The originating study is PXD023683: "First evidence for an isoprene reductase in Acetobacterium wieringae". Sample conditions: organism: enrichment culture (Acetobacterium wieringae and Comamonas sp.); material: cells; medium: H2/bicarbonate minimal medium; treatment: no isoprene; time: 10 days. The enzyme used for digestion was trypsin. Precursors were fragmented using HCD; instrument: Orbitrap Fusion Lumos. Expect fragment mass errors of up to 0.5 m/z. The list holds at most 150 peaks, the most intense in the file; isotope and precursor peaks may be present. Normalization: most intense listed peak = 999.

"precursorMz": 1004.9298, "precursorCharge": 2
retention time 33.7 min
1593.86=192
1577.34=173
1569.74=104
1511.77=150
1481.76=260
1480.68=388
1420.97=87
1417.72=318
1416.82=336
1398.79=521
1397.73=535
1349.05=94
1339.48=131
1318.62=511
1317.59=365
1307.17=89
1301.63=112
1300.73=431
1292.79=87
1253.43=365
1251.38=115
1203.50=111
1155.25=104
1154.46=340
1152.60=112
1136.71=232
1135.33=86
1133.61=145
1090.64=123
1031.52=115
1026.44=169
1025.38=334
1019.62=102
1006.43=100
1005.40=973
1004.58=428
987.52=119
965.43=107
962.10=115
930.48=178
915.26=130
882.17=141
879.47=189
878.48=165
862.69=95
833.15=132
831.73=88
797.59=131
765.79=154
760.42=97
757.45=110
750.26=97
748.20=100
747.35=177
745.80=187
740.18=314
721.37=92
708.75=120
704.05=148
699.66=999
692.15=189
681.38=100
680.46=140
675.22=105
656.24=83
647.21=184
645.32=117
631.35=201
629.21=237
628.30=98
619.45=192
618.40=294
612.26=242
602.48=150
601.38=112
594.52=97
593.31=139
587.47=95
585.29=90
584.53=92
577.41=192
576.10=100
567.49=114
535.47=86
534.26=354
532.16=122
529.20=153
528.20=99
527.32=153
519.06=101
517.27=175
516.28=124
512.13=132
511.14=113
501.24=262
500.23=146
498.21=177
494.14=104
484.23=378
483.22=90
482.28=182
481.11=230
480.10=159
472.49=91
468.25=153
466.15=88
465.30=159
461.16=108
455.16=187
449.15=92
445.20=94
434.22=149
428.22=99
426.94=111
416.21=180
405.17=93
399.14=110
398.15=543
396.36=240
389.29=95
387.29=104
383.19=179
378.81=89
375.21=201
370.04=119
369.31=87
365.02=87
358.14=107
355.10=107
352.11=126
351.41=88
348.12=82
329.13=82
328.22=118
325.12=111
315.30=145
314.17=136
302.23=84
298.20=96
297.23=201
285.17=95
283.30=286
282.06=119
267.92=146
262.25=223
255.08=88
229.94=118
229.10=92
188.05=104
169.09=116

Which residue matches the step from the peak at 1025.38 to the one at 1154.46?
Delta = 129.08; match: glutamate (E) (residue mass 129.04).

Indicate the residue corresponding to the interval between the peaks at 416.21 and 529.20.
The distance between the peaks is 112.99, which fits the residue mass of leucine or isoleucine (L/I), 113.08.

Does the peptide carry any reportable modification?
Yes. To be listed: oxidation on M9.

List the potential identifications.
- EGNDLYYEM(+15.99)MESGVIDK 90%
- EGNDLYYEMM(+15.99)ESGVIDK 5%

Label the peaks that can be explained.
b4-H2O 398.15 | y12 1480.68 | y11 1317.59 | y10 1154.46 | y9 1025.38 | y6 618.40 | a5 501.24 | y12 isotope 1481.76 | y2 262.25 | y3 375.21 | y13 1593.86 | b4 416.21 | y7 747.35 | y9 isotope 1026.44 | y8 878.48 | b5 529.20 | b5-NH3 512.13 | b2-H2O 169.09 | b5-H2O 511.14 | y6-NH3 601.38 | b6-NH3 675.22 | y7 isotope 748.20

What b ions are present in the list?
b4 and b5.

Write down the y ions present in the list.
y2, y3, y6, y7, y8, y9, y10, y11, y12 and y13.